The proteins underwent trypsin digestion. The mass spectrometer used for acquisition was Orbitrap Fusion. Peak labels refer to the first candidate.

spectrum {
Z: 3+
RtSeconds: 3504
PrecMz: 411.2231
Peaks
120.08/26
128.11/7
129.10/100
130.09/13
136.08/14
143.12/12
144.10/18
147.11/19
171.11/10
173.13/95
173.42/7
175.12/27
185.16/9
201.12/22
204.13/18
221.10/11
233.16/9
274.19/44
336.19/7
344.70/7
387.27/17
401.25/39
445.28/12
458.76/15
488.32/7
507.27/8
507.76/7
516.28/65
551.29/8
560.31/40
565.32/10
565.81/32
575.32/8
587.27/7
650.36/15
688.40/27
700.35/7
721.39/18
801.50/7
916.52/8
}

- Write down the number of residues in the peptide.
  Its length is 11 residues.

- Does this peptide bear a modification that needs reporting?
  No, nothing to report.

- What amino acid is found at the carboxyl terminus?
  Residue: lysine (K).

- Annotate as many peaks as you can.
  129.10 is y1-18; 130.09 is y1-17; 147.11 is y1; 173.13 is a2; 201.12 is b2; 204.13 is y2; 336.19 is y6-17^2+; 344.70 is y6^2+; 401.25 is y7^2+; 445.28 is y4; 458.76 is y8^2+; 507.27 is y9-18^2+; 507.76 is y9-17^2+; 516.28 is y9^2+; 560.31 is y5; 565.81 is y10^2+; 688.40 is y6; 801.50 is y7; 916.52 is y8

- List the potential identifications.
  TVDDLKDLQGK (prob. 99%)